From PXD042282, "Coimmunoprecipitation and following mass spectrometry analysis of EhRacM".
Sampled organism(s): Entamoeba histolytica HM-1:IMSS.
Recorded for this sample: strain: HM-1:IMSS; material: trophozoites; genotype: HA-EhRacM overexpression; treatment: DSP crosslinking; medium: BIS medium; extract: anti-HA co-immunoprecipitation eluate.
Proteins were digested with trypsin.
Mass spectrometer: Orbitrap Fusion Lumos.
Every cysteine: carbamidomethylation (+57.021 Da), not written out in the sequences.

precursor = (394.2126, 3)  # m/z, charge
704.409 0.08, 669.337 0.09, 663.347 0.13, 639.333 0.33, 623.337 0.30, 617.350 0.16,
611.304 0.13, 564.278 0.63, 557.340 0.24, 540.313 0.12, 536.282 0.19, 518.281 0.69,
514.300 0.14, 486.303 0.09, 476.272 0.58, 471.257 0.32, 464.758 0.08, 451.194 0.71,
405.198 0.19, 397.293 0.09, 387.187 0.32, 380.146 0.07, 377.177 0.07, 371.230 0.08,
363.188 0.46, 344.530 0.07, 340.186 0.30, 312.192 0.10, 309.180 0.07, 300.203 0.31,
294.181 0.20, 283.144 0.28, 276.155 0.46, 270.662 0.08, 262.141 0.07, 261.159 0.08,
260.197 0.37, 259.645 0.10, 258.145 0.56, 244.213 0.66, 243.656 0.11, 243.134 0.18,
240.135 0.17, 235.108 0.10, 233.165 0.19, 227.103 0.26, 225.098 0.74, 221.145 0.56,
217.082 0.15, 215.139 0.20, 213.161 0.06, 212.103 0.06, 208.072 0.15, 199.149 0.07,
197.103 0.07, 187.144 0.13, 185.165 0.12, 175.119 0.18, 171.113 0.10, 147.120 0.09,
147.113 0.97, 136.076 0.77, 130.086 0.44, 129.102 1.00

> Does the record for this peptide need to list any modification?
No, none.

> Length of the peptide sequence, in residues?
Peptide length = 10 residues.

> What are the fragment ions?
y1-H2O = 129.102 | y1 = 147.113 | b2 = 225.098 | b4 = 451.194 | y4 = 518.281 | b5 = 564.278 | y2-H2O = 258.145 | y2 = 276.155 | y1-NH3 = 130.086 | y3-H2O = 387.187 | int(PEI) = 340.186 | y3 = 405.198 | a5 = 536.282 | y5 = 617.350 | b6 = 663.347 | y4^2 = 259.645 | y5^2 = 309.180 | a2 = 197.103

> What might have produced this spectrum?
SHPEIVLEEK
How sure: 99%
Next best: none

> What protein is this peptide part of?
NAD(FAD)-dependent dehydrogenase, putative (EHI_099700, C4M6H3), residues 365 to 374.